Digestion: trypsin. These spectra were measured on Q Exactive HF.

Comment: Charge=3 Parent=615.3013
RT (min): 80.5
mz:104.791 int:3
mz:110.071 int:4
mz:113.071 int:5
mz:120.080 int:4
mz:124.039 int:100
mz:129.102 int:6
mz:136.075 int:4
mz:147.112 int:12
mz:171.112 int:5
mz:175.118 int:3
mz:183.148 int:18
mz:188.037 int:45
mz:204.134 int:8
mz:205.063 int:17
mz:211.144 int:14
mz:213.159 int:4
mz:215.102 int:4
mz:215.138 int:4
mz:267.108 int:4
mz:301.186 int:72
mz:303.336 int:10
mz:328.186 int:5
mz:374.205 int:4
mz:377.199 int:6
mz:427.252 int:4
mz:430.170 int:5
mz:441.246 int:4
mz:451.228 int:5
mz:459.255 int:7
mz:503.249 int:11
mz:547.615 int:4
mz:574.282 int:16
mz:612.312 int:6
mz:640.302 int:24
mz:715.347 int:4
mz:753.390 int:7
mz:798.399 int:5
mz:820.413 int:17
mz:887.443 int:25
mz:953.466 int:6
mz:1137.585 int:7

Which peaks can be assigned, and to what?
mz,ion
110.07,Imm-H
129.10,y1-H2O
136.08,Imm-Y
147.11,y1
204.13,y2
205.06,b2
301.19,y3
374.21,int(PLY)
427.25,int(IAEL)
430.17,int(YEH)
441.25,y5-H2O
451.23,int(EHIA)
459.26,y5
503.25,int(PLYE)
574.28,y6
640.30,int(PLYEH)
715.35,y13++
753.39,int(PLYEHI)
798.40,y8-H2O
820.41,y15++
887.44,y9
1137.59,y11

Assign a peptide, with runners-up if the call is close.
GM(ox)PLYEHIAELN(deam)GTPGK
Probability correct: 99%

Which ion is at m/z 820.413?
That's y15++ at m/z 820.413, in other words the last 15 residues (PLYEHIAELNGTPGK), charge 2+.

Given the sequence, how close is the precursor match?
That is an error of -0.1 ppm, since the calculated m/z is 615.3013.